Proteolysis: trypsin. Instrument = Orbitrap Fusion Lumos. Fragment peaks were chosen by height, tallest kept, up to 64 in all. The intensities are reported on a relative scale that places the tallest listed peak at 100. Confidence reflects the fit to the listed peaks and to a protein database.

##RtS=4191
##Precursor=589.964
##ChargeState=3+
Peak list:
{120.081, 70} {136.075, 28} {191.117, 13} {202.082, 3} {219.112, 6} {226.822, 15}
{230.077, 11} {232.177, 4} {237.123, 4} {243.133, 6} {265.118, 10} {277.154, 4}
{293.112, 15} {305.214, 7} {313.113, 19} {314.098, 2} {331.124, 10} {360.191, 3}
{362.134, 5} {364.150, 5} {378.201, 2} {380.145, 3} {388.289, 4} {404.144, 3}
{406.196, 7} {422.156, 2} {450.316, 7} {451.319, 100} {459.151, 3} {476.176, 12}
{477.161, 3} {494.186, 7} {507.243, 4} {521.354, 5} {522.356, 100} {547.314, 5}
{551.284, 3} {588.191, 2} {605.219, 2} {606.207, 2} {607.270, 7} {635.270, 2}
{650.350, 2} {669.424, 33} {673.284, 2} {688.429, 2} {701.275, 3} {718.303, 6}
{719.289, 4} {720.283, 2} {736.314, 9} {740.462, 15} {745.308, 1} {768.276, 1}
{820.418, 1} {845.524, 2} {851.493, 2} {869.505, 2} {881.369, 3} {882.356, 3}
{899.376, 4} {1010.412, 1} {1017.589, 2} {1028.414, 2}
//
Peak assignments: 120.081 = F immonium | 136.075 = Y immonium | 191.117 = int. AF-CO | 202.082 = a2 | 219.112 = int. AF | 230.077 = b2 | 237.123 = int. TY-CO | 243.133 = int. LE | 265.118 = int. TY | 277.154 = int. YL | 293.112 = int. EY | 305.214 = cleaved tag | 313.113 = b3-H2O | 314.098 = b3-NH3 | 331.124 = b3 | 360.191 = int. TYL-H2O | 362.134 = int. DTY-H2O | 364.150 = int. YEA | 378.201 = int. TYL | 380.145 = int. DTY | 404.144 = int. EYE-H2O | 406.196 = int. YLE | 422.156 = int. EYE | 451.319 = y1 | 476.176 = b4-H2O | 477.161 = b4-NH3 | 494.186 = b4 | 507.243 = int. TYLE | 522.356 = y2 | 607.270 = b5 | 669.424 = y3 | 718.303 = b6-H2O | 719.289 = b6-NH3 | 736.314 = b6 | 740.462 = y4 | 851.493 = y5-H2O | 869.505 = y5 | 881.369 = b7-H2O | 882.356 = b7-NH3 | 899.376 = b7 | 1010.412 = b8-H2O | 1028.414 = b8
Assignment: NDTYLEYEAFAK(+304.21) [99%]
Elemental formula: C75[13C]7H119N15[15N]2O26
Calculated monoisotopic mass: 1766.8688 Da
Observed mass: 1766.870 Da